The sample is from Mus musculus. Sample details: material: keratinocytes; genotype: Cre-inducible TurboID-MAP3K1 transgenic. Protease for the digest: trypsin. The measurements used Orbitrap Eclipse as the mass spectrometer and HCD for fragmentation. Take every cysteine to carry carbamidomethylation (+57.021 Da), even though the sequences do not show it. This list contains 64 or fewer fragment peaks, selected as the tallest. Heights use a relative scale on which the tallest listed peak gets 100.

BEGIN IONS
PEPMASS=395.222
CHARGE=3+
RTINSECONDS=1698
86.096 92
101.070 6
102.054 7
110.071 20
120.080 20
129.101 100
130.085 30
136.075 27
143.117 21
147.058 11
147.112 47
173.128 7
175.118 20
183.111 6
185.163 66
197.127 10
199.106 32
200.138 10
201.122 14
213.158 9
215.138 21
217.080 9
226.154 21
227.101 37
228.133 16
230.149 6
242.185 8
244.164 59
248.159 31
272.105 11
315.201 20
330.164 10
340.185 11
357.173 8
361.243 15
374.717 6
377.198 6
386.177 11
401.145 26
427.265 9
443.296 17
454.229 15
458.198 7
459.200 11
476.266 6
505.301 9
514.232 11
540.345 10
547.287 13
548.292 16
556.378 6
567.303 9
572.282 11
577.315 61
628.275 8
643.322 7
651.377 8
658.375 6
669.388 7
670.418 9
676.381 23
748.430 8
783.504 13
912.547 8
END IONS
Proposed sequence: [Carbamyl]-MPEINIKAPK, probability 90%
Mods: carbamylation on the N-terminus | Formula: C52H90N14O15S | Theoretical neutral mass: 1182.6431 Da | Explained intensity: 46% | Bonds covered: 9 of 9 | Protein match: AHNAK nucleoprotein (Ahnak, E9Q616) | Protein positions: 4617-4626 | Order not fixed by the main ion series: none
What each peak is:
| m/z | ion |
|---|---|
| 86.096 | immonium L/I |
| 102.054 | immonium E |
| 129.101 | y1-H2O+ |
| 130.085 | y1-NH3+ |
| 147.058 | a1+ |
| 147.112 | y1+ |
| 226.154 | y2-H2O+ |
| 244.164 | y2+ |
| 272.105 | b2+ |
| 315.201 | y3+ |
| 340.185 | internal-PEI |
| 357.173 | internal-EIN |
| 401.145 | b3+ |
| 427.265 | internal-NIKA |
| 443.296 | y4+ |
| 454.229 | internal-PEIN |
| 505.301 | y9++ |
| 514.232 | b4+ |
| 556.378 | y5+ |
| 628.275 | b5+ |
| 670.418 | y6+ |
| 783.504 | y7+ |
| 912.547 | y8+ |